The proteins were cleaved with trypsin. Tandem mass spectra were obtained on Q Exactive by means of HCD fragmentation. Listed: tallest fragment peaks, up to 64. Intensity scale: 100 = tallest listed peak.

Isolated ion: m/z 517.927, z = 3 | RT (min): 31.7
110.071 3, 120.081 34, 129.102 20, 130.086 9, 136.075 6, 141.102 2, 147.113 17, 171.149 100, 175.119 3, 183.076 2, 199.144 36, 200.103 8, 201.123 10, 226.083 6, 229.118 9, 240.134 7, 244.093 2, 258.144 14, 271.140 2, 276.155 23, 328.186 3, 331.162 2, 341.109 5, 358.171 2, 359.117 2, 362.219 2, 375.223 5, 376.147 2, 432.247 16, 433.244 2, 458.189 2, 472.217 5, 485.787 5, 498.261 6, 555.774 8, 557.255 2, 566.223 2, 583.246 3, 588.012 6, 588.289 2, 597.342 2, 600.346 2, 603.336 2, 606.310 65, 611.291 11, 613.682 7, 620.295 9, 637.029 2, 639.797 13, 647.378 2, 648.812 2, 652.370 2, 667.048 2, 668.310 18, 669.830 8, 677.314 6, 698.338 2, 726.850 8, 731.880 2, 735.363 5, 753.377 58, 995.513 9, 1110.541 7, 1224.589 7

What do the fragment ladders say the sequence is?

The neutral mass calculated from the precursor m/z 517.927 and charge 3+ is 1550.759 Da.

y series | from C-terminus | start H2O + H+ (19.018):
y1 147.113: +128.095 = K
y2 276.155: +129.042 = E
y3 375.223: +99.068 = V
y4 432.247: +57.024 = G
y6 606.310: +174.063 = a mass that would fit S + S
y7 753.377: +147.067 = F
y ion 995.513: +242.136 = possibly E + L/I, or K + N (order not shown)
y ion 1110.541: +115.028 = D
y ion 1224.589: +114.048 = N
Whole peptide (MH+) minus the last y ion: 327.18 = a gap, left open

Beginning at a proton (1.007), read the b ions from the N-terminus:
b2 199.144: +198.137 = a mass that would fit V + V
b3 328.186: +129.042 = E
b5 557.255: +229.069 = possibly D + N (order not shown)

Sequence with mass gaps: <gap 198.137>END<gap 242.136>F<gap 174.063>GVEK.

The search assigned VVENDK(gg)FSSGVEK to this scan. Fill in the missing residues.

Gap 198.137 -> VV (198.137)
Gap 242.136 -> K(gg) (242.138)
Gap 174.063 -> SS (174.064)
Whole peptide: calculated 1550.758 Da, measured 1550.759.

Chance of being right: 0.99
Annotation: 120.081 (Imm-F) | 129.102 (y1-18) | 130.086 (y1-17) | 147.113 (y1) | 171.149 (a2) | 199.144 (b2) | 201.123 (internal VE-28) | 226.083 (internal EN-18) | 229.118 (internal VE) | 244.093 (internal EN) | 258.144 (y2-18) | 276.155 (y2) | 328.186 (b3) | 331.162 (internal SSGV) | 341.109 (internal END-18) | 358.171 (internal DK(gg)) | 359.117 (internal END) | 375.223 (y3) | 432.247 (y4) | 458.189 (internal VEND) | 472.217 (internal NDK(gg)) | 498.261 (y8^2+) | 555.774 (y9^2+) | 557.255 (b5) | 606.310 (y6) | 668.310 (y11-18^2+) | 677.314 (y11^2+) | 726.850 (y12^2+) | 735.363 (y7-18) | 753.377 (y7) | 995.513 (y8) | 1110.541 (y9) | 1224.589 (y10)